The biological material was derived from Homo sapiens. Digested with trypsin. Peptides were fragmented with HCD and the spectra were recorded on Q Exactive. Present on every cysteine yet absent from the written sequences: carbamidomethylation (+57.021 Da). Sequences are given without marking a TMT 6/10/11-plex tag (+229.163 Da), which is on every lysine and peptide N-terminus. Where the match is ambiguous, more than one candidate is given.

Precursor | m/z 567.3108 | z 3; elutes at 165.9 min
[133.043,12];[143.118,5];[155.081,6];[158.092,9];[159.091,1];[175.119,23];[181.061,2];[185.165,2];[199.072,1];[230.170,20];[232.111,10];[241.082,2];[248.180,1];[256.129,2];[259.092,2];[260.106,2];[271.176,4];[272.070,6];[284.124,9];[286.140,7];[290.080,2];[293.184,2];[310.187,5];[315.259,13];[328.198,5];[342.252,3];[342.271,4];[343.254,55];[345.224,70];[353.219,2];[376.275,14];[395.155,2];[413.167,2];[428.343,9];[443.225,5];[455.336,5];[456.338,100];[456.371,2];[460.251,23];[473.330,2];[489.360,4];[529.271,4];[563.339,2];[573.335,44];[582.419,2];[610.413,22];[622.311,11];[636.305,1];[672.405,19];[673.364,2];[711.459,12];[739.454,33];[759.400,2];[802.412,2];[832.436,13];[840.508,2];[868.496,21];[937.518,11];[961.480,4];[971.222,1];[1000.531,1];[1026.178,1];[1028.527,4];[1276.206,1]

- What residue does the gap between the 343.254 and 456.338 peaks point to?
  The gap amounts to 113.084; the matching residue is leucine or isoleucine (L/I) at residue mass 113.084.

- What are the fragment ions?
  133.043 (immonium C(cam)); 155.081 (internal PG); 158.092 (y1-NH3+); 175.119 (y1+); 230.170 (cleaved tag); 232.111 (internal CV-CO); 241.082 (internal EE-H2O); 259.092 (internal EE); 260.106 (internal CV); 271.176 (y2-NH3+); 272.070 (internal EC-H2O); 284.124 (internal PGE); 286.140 (internal LDG); 290.080 (internal EC); 315.259 (a1+); 328.198 (y3-NH3+); 343.254 (b1+); 345.224 (y3+); 413.167 (internal PGEE); 428.343 (a2+); 443.225 (y4-NH3+); 456.338 (b2+); 460.251 (y4+); 573.335 (y5+); 582.419 (a4+); 610.413 (b4+); 672.405 (y6+); 711.459 (a5+); 739.454 (b5+); 832.436 (y7+); 840.508 (a6+); 868.496 (b6+); 961.480 (y8+); 1000.531 (a7+); 1028.527 (b7+)

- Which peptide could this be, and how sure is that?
  1. LLPGEECVLDGLR [0.99]

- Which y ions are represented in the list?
  y1, y3, y4, y5, y6, y7 and y8.

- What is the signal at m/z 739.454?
  The peak at m/z 739.454 belongs to b5+, i.e. the first 5 residues (LLPGE), charge 1+.

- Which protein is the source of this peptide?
  Myotubularin-related protein 5 (SBF1, O95248), residues 890 to 902.

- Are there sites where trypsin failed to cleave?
  None present.